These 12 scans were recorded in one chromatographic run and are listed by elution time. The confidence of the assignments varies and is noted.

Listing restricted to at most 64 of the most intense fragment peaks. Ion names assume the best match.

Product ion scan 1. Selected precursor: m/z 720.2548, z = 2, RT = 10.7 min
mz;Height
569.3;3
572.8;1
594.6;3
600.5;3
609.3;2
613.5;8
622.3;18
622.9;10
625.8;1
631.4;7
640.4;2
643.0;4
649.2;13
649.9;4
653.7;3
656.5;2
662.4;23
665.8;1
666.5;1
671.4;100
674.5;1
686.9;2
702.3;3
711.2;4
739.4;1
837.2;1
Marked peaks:
569.3,b5
739.4,b7-H3PO4
671.4,prec-H3PO4²⁺
Peptide matches: {"GPREEST(+79.97)S(+79.97)C(+57.02)TR": "30%", "GPREES(+79.97)TS(+79.97)C(+57.02)TR": "20%", "GPREEST(+79.97)SC(+57.02)T(+79.97)R": "15%", "GPREES(+79.97)TSC(+57.02)T(+79.97)R": "10%"}
Positional isomers that this scan does not fully resolve.

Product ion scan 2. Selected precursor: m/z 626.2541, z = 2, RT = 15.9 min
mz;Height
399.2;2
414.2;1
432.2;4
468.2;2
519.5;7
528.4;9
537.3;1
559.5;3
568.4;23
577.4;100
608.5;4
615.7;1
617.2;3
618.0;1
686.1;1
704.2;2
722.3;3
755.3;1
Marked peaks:
432.2,y4
755.3,y7-H3PO4
468.2,b4-H3PO4
722.3,b6-H3PO4
577.4,prec-H3PO4²⁺
617.2,prec-H2O²⁺
Peptide matches: {"REIS(+79.97)SS(+79.97)PTSK": "50%", "REIS(+79.97)S(+79.97)SPTSK": "25%", "REISS(+79.97)S(+79.97)PTSK": "10%"}
Positional isomers that this scan does not fully resolve.
From protein: Serine/arginine repetitive matrix protein 2 (Srrm2, Q8BTI8); Species: Mus musculus

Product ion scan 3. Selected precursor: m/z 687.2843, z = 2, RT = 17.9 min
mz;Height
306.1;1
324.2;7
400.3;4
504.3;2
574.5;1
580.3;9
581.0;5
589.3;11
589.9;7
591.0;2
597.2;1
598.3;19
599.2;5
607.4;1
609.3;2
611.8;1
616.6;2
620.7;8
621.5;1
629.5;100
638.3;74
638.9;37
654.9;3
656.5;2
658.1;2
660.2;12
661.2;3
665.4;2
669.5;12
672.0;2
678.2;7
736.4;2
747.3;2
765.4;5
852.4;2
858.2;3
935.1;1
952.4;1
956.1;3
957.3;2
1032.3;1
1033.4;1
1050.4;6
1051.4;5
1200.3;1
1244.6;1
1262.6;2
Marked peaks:
400.3,y3
598.3,y5
765.4,y6
1050.4,y9
324.2,b2
609.3,b5
580.3,y5-H2O
504.3,b4-H2O
638.3,prec-H3PO4²⁺
599.2,y5 M+1
Peptide matches: {"RS(+79.97)PTSS(+79.97)PTPQR": "45%", "RS(+79.97)PTSSPT(+79.97)PQR": "45%"}
Positional isomers that this scan does not fully resolve.
From protein: Dynamin-1 (Dnm1, P39053); Species: Mus musculus

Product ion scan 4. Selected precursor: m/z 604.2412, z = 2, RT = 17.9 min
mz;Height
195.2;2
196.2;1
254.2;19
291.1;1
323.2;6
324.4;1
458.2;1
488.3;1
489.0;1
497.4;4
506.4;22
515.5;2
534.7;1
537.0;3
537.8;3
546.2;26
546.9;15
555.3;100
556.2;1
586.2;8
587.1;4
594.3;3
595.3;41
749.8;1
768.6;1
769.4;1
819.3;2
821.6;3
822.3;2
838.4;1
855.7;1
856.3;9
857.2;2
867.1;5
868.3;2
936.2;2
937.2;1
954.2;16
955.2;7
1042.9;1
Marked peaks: none made
Peptide matches: unknown

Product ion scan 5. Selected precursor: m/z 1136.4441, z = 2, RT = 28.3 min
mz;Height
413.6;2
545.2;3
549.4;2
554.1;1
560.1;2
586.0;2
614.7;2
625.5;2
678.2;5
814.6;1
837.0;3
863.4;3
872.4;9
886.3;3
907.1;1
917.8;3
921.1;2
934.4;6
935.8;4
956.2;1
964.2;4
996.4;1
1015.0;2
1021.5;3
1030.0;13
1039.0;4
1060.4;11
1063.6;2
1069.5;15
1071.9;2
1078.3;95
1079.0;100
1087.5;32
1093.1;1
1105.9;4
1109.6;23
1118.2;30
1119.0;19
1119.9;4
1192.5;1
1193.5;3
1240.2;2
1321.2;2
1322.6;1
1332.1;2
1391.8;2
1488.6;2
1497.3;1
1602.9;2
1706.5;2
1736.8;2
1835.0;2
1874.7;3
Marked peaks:
678.2,y6
863.4,y8
934.4,y9
1021.5,y18²⁺
837.0,y15-H3PO4²⁺
872.4,y16-H3PO4²⁺
1240.2,b11-H3PO4
1706.5,b15-NH3
1087.5,prec-H3PO4²⁺
Peptide matches: {"ETTVAS(+79.97)DS(+79.97)EEEAGKEESSVK": "85%"}
Formula: C84H140N22O47P2; Explained intensity: 15%; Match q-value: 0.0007; From protein: Protein IWS1 homolog (Iws1, Q8C1D8); Species: Mus musculus

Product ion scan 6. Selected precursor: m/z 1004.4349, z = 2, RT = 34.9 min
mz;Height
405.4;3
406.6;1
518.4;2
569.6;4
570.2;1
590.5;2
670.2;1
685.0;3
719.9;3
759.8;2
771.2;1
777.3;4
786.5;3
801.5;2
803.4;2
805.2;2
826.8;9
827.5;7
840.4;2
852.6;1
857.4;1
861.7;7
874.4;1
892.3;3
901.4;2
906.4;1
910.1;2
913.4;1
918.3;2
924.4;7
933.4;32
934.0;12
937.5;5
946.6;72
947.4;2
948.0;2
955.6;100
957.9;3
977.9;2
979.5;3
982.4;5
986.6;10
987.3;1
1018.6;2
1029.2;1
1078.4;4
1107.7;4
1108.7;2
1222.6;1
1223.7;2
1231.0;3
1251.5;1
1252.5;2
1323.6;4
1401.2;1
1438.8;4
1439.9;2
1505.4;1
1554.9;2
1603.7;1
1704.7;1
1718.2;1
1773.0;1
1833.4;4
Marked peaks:
405.4,y3
892.3,y8
979.5,y9
1107.7,y10
1323.6,y12
1438.8,y13
719.9,y13²⁺
777.3,y14²⁺
826.8,y15²⁺
685.0,b6
861.7,y16-H3PO4²⁺
803.4,b8-H3PO4
955.6,prec-H3PO4²⁺
1108.7,y10 M+1
1439.9,y13 M+1
Peptide matches: {"STS(+79.97)VDDTDKSSSEAIMVR": "80%", "S(+79.97)TSVDDTDKSSSEAIMVR": "10%"}
Positional isomers that this scan does not fully resolve.
From protein: Cordon-bleu protein-like 1 (Cobll1, Q3UMF0); Species: Mus musculus

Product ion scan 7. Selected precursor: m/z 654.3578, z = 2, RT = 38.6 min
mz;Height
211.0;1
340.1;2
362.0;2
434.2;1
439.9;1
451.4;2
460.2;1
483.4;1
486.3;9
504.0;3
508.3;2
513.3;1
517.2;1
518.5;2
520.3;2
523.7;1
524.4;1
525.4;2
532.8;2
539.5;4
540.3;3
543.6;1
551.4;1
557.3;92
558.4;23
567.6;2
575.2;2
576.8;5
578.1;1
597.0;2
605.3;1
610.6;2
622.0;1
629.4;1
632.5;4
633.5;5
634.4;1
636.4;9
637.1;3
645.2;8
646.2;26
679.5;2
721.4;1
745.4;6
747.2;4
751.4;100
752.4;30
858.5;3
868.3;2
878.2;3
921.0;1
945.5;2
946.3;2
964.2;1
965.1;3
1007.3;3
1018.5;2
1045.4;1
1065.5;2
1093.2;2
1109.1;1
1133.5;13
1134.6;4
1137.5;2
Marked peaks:
557.3,y5
1137.5,y10
636.4,b6
751.4,b7
1018.5,b10
1133.5,b11
645.2,prec-H2O²⁺
646.2,prec-NH3²⁺
558.4,y5 M+1
752.4,b7 M+1
1134.6,b11 M+1
Peptide matches: {"(+42.01)-AGLPVRDPAVDR": "70%"}

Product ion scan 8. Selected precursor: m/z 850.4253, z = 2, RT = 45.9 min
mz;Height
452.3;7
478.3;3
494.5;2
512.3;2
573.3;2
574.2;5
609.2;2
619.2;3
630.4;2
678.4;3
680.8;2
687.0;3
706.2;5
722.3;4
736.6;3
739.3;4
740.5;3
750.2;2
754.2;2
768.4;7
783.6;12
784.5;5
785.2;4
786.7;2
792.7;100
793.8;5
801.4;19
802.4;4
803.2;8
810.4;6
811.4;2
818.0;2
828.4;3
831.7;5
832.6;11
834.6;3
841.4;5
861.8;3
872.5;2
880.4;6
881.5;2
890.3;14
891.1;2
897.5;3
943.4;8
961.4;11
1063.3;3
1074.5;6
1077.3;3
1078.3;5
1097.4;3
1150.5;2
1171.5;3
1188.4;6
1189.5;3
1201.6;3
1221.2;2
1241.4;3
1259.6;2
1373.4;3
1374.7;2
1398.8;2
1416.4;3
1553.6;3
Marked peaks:
452.3,y4
619.2,y5
706.2,y6
803.2,y7
890.3,y8
961.4,y9
1074.5,y10
1188.4,y11
630.4,y12²⁺
792.7,y15²⁺
512.3,b5
739.3,b7
810.4,b8
897.5,b9
1553.6,b15
785.2,y7-H2O
943.4,y9-H2O
1171.5,y11-NH3
1241.4,y12-H2O
609.2,b6-NH3
722.3,b7-NH3
880.4,b9-NH3
1150.5,b12-H3PO4
801.4,prec-H3PO4²⁺
841.4,prec-H2O²⁺
740.5,b7 M+1
811.4,b8 M+1
881.5,b9-NH3 M+1
891.1,y8 M+1
1189.5,y11 M+1
Peptide matches: {"DLVLANLASPSS(+79.97)PAHK": "95%", "DLVLANLASPS(+79.97)SPAHK": "5%"}
Positional isomers that this scan does not fully resolve.
Formula: C71H119N20O26P; Explained intensity: 67%; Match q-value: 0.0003; From protein: Telomeric repeat-binding factor 2 (Terf2, O35144); Species: Mus musculus

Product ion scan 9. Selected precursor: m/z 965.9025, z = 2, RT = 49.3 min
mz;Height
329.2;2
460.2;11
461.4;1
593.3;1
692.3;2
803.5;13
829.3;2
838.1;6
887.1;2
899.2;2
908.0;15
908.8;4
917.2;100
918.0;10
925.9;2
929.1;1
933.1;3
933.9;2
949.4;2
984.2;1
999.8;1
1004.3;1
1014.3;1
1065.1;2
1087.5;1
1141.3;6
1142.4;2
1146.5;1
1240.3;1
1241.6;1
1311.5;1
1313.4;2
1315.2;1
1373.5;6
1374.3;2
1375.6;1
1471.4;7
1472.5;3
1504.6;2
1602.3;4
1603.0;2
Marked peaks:
460.2,y4
1141.3,y10
1014.3,b9
1471.4,b13
838.1,y15-H3PO4²⁺
593.3,b6-H3PO4
692.3,b7-H3PO4
829.3,b8-H3PO4
1373.5,b13-H3PO4
1504.6,b14-H3PO4
803.5,y14²⁺ or y7
461.4,y4 M+1
1142.4,y10 M+1
1374.3,b13-H3PO4 M+1
1472.5,b13 M+1
Peptide matches: {"SAS(+79.97)FFAVHSNPMDMPGR": "90%", "S(+79.97)ASFFAVHSNPMDMPGR": "10%"}
Positional isomers that this scan does not fully resolve.
Formula: C80H120N23O27PS2; Explained intensity: 29%; From protein: Folliculin-interacting protein 1 (Fnip1, Q68FD7); Species: Mus musculus

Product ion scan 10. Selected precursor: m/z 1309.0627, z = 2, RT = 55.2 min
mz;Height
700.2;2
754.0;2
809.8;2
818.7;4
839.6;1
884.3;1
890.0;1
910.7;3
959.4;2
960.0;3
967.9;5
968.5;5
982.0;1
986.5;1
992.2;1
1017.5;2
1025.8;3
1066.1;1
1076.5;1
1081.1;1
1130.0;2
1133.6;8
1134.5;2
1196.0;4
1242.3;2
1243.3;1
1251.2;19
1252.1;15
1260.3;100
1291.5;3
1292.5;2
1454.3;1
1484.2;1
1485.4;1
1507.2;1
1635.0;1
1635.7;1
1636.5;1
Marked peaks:
1133.6,y10
818.7,y14²⁺
968.5,y9-H2O
910.7,y16-H3PO4²⁺
967.9,y17-H3PO4²⁺
1025.8,y18-H3PO4²⁺
884.3,b8-H3PO4
1260.3,prec-H3PO4²⁺
1134.5,y10 M+1
Peptide matches: {"NLLEDDS(+79.97)DEEEDFFLRGPSGPR": "90%"}
Formula: C108H162N29O45P; Explained intensity: 63%; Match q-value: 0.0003; From protein: Vesicle-associated membrane protein 4 (Vamp4, O70480); Species: Mus musculus

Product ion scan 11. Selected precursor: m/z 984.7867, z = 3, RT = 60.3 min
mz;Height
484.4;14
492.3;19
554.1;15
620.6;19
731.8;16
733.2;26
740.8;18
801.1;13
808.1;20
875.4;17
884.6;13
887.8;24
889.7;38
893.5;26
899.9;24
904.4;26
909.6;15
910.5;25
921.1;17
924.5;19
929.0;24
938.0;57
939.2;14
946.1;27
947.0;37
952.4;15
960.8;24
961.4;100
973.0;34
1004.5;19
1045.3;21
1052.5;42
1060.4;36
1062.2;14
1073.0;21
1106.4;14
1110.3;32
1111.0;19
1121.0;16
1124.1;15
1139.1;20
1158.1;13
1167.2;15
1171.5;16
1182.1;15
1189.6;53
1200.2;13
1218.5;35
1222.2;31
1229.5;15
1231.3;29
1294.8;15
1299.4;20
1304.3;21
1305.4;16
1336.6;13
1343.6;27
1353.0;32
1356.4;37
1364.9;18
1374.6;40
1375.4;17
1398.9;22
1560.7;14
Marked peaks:
492.3,y4
733.2,y6
961.4,y8
1060.4,y9
1189.6,y10
1374.6,y12
1560.7,y14
924.5,y17²⁺
1073.0,y20²⁺
1200.2,y22²⁺
554.1,b6
808.1,b8
1004.5,b10
1218.5,b12
947.0,b19²⁺
1110.3,b22²⁺
1167.2,b23²⁺
1231.3,b24²⁺
1353.0,b26²⁺
1171.5,y10-H2O
740.8,b16-H3PO4²⁺
938.0,b19-H2O²⁺
1158.1,b23-H2O²⁺
1182.1,b24-H3PO4²⁺
1222.2,b24-H2O²⁺
1304.3,b26-H3PO4²⁺
952.4,prec-H3PO4³⁺
Peptide matches: {"AC(+57.02)HGAGSS(+79.97)PVTLSSGEGQEVDILQMLTK": "75%", "AC(+57.02)HGAGS(+79.97)SPVTLSSGEGQEVDILQMLTK": "20%"}
Positional isomers that this scan does not fully resolve.
From protein: mRNA-decapping enzyme 1B (Dcp1b, Q3U564); Species: Mus musculus

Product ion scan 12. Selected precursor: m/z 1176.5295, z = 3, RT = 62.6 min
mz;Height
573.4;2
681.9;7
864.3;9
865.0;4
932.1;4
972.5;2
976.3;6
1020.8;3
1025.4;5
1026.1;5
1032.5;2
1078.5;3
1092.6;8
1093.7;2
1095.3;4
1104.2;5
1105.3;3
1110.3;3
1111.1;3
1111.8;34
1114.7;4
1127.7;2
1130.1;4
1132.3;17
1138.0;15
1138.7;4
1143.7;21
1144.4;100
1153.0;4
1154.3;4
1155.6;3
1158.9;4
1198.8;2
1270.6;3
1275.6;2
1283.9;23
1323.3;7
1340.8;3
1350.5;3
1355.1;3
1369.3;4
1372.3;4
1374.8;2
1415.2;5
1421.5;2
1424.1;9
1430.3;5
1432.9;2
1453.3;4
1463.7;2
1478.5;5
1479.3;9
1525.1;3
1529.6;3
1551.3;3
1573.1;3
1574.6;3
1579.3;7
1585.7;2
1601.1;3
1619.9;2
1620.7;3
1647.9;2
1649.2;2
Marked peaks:
1092.6,y10
1478.5,y14
1283.9,y24²⁺
1424.1,y26²⁺
681.9,b5
1025.4,b17²⁺
1525.1,y28-H3PO4²⁺
864.3,b7-H3PO4
976.3,b17-H3PO4²⁺
1479.3,b27-H3PO4²⁺
1144.4,prec-H3PO4³⁺
1093.7,y10 M+1
Peptide matches: {"RGS(+79.97)WDS(+79.97)LPDTSSTDRLDSVSIGSFLDTVTPR": "25%", "RGS(+79.97)WDSLPDTS(+79.97)STDRLDSVSIGSFLDTVTPR": "15%", "RGS(+79.97)WDSLPDTSS(+79.97)TDRLDSVSIGSFLDTVTPR": "15%", "RGS(+79.97)WDSLPDTSST(+79.97)DRLDSVSIGSFLDTVTPR": "5%"}
Positional isomers that this scan does not fully resolve.

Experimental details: The sample was sourced from Mus musculus. Experimental condition: run type: fraction series; material: testis; extract: phosphopeptides, SCX-IMAC enrichment; fraction: 7. Protein cleavage by trypsin. Spectra were acquired by CID fragmentation; the instrument was LTQ Orbitrap. Low-resolution MS/MS; allow 0.5 m/z on fragment masses.